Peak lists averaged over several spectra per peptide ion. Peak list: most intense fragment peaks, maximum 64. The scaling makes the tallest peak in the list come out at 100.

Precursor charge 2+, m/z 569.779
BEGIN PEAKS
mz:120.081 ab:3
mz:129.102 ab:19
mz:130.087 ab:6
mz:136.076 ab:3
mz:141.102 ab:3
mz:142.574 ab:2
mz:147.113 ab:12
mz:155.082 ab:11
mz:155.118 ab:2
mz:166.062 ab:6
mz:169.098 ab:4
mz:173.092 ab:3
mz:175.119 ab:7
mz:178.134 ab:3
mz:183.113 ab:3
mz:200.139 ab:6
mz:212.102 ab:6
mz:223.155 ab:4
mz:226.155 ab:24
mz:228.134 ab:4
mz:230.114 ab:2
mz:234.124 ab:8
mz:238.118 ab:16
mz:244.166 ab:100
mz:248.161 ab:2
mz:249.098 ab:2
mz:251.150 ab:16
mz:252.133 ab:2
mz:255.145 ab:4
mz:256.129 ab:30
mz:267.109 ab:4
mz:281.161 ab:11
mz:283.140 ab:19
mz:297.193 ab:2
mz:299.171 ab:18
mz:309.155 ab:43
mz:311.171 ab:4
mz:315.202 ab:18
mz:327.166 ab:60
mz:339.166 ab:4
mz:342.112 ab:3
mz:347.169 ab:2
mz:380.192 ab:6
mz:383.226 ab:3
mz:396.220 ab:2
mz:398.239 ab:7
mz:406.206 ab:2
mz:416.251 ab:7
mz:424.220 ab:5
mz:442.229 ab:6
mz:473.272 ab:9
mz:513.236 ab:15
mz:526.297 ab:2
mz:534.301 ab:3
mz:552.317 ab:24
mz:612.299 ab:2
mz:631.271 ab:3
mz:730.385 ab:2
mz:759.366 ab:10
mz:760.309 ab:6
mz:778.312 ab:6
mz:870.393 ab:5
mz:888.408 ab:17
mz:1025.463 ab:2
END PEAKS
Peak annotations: 147.113 = y1+; 248.161 = y2+; 612.299 = y6+; 759.366 = y7+; 888.408 = y8+; 1025.463 = y9+; 513.236 = y9++; 251.150 = b2+; 380.192 = b3+; 778.312 = b7+; 129.102 = y1-H2O+; 130.087 = y1-NH3+; 870.393 = y8-H2O+; 760.309 = b7-H2O+; 223.155 = a2+; 120.081 = immonium F
Leading candidate: LHEFGGDITK, carrying a sodium ion in place of a proton (+21.982 Da) at an undetermined site - high
Protein match: Serine/threonine kinase YeaG (yeaG, P0ACY3)
Position in protein: 184-193

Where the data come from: Sample source (organism): Escherichia coli. The experiment used HCD for fragmentation.